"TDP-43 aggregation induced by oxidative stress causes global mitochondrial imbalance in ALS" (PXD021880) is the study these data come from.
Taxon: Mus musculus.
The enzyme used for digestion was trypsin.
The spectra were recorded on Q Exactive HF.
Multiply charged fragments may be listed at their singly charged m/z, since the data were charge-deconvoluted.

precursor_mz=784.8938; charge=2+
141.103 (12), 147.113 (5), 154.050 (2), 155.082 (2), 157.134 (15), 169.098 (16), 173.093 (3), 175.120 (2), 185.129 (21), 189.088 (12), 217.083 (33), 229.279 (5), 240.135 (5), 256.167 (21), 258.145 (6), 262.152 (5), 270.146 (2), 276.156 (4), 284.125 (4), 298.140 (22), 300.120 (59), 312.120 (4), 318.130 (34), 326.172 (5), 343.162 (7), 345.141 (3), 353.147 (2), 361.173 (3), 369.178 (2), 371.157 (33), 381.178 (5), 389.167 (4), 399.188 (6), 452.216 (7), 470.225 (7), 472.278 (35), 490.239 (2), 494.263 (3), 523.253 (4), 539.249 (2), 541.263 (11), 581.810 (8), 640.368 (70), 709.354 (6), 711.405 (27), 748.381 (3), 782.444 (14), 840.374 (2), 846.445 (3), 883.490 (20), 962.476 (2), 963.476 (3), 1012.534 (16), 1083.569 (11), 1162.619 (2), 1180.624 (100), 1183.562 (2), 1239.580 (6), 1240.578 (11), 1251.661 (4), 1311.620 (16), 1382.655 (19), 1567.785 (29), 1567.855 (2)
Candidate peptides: {"SETAPAETAAPAPVEK": "confident"}
Elemental formula: C67H109N17O26
Monoisotopic mass: 1567.7730 Da
Mass error: +0.1 ppm
Intensity explained: 74%
Neutral mass: 1567.773 Da
Residues whose order the peaks leave open: S1-E2, P11-A12, P13-V14
Fragment matches: {"141.103": "internal AP-CO", "147.113": "y1", "155.082": "internal TA-H2O", "169.098": "internal AP", "173.093": "internal TA", "189.088": "a2", "217.083": "b2", "240.135": "internal APA", "258.145": "y2-H2O", "270.146": "internal TAP", "276.156": "y2", "298.140": "internal PAE", "300.120": "b3-H2O", "318.130": "b3", "326.172": "internal PVE", "361.173": "a4", "369.178": "internal APAE", "371.157": "b4-H2O", "389.167": "b4", "399.188": "internal ETAP", "470.225": "internal PAETA", "472.278": "y4", "494.263": "internal PAPVE", "539.249": "b6-H2O", "541.263": "internal PAETAA", "581.810": "y12-H2O 2+", "640.368": "y6", "711.405": "y7", "782.444": "y8", "840.374": "b9-H2O", "883.490": "y9", "1012.534": "y10", "1083.569": "y11", "1162.619": "y12-H2O", "1180.624": "y12", "1251.661": "y13"}